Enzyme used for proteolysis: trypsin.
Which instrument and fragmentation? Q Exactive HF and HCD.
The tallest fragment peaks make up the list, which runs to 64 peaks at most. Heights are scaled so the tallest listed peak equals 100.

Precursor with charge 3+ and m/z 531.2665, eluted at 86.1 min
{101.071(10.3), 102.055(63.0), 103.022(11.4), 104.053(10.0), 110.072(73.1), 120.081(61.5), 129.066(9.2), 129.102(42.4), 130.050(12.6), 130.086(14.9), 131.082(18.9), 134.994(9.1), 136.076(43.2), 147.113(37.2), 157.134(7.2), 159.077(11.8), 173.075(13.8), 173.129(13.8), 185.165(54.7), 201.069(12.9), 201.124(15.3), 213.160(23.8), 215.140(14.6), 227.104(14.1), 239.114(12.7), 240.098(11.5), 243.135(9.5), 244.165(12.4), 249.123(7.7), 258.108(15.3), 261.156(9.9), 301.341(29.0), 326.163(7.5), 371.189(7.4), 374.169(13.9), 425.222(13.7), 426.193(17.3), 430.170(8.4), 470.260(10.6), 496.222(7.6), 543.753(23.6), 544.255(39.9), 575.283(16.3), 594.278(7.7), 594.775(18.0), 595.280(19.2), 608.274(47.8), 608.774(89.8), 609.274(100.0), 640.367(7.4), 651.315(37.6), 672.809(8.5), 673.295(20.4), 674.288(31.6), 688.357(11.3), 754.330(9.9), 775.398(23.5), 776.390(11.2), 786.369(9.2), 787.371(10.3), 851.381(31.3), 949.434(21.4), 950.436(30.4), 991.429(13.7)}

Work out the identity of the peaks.
m/z 101.071: Imm-Q
m/z 102.055: Imm-E
m/z 104.053: Imm-M
m/z 120.081: Imm-F
m/z 129.102: y1-H2O
m/z 130.086: y1-NH3
m/z 147.113: y1
m/z 185.165: a2
m/z 213.160: b2
m/z 326.163: y5++
m/z 371.189: internal IEQ
m/z 374.169: internal PEF
m/z 425.222: y3
m/z 426.193: y7++
m/z 470.260: b4
m/z 496.222: y9-H2O++
m/z 640.367: b6
m/z 651.315: y5
m/z 754.330: y6
m/z 851.381: y7
m/z 991.429: y9-H2O

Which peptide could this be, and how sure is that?
1. VIEQLGTPCPEFMK: high

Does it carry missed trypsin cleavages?
None.